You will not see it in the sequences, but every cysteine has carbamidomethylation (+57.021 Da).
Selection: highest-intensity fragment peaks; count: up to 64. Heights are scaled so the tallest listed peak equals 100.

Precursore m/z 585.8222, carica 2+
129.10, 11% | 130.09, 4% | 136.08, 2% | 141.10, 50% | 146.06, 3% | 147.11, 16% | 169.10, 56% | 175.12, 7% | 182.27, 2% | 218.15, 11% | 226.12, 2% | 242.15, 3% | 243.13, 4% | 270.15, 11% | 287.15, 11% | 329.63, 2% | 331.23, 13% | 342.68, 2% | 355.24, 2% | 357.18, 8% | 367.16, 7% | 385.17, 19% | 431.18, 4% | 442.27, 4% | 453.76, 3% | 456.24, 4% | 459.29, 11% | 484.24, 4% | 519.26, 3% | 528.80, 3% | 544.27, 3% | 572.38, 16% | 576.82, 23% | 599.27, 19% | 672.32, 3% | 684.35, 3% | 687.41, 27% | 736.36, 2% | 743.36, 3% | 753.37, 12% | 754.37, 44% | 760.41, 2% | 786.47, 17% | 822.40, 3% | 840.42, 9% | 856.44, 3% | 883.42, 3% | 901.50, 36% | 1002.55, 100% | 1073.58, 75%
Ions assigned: 147.11 is y1, 218.15 is y2, 331.23 is y3, 459.29 is y4, 572.38 is y5, 687.41 is y6, 786.47 is y7, 901.50 is y8, 1002.55 is y9, 1073.58 is y10, 169.10 is b2, 270.15 is b3, 385.17 is b4, 484.24 is b5, 599.27 is b6, 840.42 is b8, 129.10 is y1-H2O, 130.09 is y1-NH3, 442.27 is y4-NH3, 367.16 is b4-H2O, 822.40 is b8-H2O, 141.10 is a2, 242.15 is a3, 357.18 is a4, 456.24 is a5, 576.82 is p-H2O++, 431.18 is internal-TDVD
Proposed peptide: PATDVDIQLAK (99%)
PTMs: none; Theoretical neutral mass: 1169.6292 Da; Matched intensity: 82%; Backbone bonds with an ion: 10 of 10; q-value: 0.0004; Species: Trichoplusia ni

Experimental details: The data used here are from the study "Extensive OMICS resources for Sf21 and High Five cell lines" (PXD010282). The study covers Spodoptera frugiperda and Trichoplusia ni. Proteolytic enzyme: trypsin. Fragments with a clear isotope pattern were recalculated as singly charged ions.